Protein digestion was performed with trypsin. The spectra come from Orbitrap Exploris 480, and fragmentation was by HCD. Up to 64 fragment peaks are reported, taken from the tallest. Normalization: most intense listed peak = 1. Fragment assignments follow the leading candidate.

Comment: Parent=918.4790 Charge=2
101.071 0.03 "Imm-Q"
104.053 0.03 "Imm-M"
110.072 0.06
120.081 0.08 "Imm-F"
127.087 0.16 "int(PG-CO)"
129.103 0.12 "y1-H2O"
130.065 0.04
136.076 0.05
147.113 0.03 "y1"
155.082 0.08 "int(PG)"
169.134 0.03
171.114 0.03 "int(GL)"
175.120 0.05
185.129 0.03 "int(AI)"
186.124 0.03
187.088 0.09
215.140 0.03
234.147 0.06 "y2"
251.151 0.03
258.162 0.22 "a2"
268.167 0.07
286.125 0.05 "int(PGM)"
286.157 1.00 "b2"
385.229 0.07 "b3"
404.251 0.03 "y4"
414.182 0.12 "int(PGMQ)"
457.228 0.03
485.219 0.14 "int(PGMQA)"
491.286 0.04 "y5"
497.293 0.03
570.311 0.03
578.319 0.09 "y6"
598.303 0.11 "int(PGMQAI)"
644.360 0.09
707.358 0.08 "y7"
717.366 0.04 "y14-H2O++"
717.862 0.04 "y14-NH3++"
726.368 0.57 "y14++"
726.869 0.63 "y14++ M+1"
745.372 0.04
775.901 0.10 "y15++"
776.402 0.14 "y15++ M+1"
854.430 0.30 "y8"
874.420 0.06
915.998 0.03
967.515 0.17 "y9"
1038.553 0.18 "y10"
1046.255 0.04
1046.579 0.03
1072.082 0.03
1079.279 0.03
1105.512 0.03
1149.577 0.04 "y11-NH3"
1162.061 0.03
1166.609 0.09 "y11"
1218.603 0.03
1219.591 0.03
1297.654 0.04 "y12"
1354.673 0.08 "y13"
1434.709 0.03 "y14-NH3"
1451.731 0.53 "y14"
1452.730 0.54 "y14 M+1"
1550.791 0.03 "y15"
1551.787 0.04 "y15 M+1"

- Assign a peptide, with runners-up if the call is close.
  VWVPGMQAIFESSGLSK, 99%

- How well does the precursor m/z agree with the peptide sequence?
  The calculated m/z is 918.4717, so the error is +8.0 ppm.

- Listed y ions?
  y1, y2, y4, y5, y6, y7, y8, y9, y10, y11, y12, y13, y14 and y15.

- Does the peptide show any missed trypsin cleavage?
  No missed cleavages.

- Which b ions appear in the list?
  b2 and b3.